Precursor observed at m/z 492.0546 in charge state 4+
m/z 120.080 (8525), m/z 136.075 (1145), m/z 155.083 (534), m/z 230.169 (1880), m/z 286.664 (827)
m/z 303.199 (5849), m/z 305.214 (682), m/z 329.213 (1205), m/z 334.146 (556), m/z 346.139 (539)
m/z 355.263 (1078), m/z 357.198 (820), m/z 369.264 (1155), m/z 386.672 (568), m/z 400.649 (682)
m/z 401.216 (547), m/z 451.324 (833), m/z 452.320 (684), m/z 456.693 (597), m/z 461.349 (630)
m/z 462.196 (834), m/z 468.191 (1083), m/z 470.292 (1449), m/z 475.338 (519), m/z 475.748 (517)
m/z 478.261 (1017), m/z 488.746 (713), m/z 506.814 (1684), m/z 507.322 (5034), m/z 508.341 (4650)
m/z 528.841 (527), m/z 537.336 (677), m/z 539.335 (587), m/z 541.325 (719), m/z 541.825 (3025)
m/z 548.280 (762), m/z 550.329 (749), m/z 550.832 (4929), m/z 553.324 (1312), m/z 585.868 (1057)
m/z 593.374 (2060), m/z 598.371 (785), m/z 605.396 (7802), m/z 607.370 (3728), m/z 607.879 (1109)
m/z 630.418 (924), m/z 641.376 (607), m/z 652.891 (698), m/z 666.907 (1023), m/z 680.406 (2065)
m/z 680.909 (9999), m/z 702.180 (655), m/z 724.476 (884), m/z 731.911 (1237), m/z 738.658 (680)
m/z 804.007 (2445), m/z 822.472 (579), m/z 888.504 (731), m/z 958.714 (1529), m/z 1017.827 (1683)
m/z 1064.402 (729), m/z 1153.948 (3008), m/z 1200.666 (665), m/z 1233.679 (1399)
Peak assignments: 451.324 [y1 +K(tmtpro)], 508.341 [y2 +G], 605.396 [y3 +P], 303.199 [y3^2], 541.325 [y7^2], 369.264 [b1^2 +(tmtpro)-K(tmtpro)], 507.322 [b3^2 +FE], 550.832 [b4^2 +S], 607.370 [b5^2 +L], 680.909 [b6^2 +F], 541.825 [b4-18^2], 598.371 [b5-18^2], 155.083 [int PG], 120.080 [immonium F], 305.214 [whole tag]
Possible peptides: {"(tmtpro)-K(tmtpro)FESLFPGK(tmtpro)": 0.99}
Mods: a TMTpro tag on the N-terminus, a TMTpro tag on K1 and a TMTpro tag on K9
Molecular formula: C75[13C]21H152N14[15N]6O22
Precursor mass error: -1.2 ppm
Backbone bonds with an ion: 8 of 8
Protein match: Protein flightless-1 homolog (FLII, Q13045)
Organism: Homo sapiens
Neutral mass: 1964.189 Da
Stretches of unproven order: none

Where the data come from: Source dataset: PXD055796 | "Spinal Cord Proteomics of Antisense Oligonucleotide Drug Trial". The origin of the sample is Homo sapiens. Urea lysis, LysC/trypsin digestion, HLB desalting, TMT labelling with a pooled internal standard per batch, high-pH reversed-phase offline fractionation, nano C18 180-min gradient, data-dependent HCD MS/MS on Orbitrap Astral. Recorded for this sample: run type: fraction series; material: spinal cord tissue; extract: high-pH reversed-phase peptide fraction; fraction: 43. Proteolysis was carried out with trypsin. MS2 spectra: HCD, acquired on Orbitrap Astral.